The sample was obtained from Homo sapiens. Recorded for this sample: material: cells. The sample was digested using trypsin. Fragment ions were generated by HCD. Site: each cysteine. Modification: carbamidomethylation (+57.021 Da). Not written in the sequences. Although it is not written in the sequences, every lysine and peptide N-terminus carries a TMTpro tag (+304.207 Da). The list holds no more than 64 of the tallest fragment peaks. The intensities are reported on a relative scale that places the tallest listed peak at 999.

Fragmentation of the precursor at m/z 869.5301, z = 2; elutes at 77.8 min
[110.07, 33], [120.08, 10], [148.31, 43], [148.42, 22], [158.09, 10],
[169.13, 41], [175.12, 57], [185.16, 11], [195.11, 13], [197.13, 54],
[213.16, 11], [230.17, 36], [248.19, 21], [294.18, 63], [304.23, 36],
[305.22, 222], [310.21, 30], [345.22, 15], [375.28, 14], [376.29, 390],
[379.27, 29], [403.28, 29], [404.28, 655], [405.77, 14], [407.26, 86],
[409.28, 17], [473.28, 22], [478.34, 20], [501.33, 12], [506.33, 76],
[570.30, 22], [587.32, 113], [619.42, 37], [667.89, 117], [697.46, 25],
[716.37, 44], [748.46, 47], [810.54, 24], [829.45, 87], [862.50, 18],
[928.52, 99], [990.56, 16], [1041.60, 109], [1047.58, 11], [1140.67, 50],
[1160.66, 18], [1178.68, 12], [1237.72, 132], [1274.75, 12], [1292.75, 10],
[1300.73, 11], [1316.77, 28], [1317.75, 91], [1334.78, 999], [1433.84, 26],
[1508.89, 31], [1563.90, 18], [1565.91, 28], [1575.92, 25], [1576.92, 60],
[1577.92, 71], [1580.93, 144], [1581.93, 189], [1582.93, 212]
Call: VPPVIVLENQGLR
Reliability: 99%
Modified residues: only the fixed ones
Formula: C73[13C]7H137N19[15N]2O21
Calculated monoisotopic mass: 1737.0473 Da
Bonds covered: 11 of 12
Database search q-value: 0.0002
Residues whose order the peaks leave open: G11-L12
Ion assignments:
175.12,y1
345.22,y3
473.28,y4
587.32,y5
716.37,y6
829.45,y7
928.52,y8
1041.60,y9
1140.67,y10
1237.72,y11
1334.78,y12
667.89,y12 2+
404.28,b1
501.33,b2
697.46,b4
810.54,b5
158.09,y1-NH3
570.30,y5-NH3
1316.77,y12-H2O
1317.75,y12-NH3
376.29,a1
169.13,internal-PV-CO
185.16,internal-VI-CO
195.11,internal-PP
197.13,internal-PV
213.16,internal-VI
294.18,internal-PPV
310.21,internal-PVI
407.26,internal-PPVI
409.28,internal-PVIV
506.33,internal-PPVIV
619.42,internal-PPVIVL
305.22,intact tag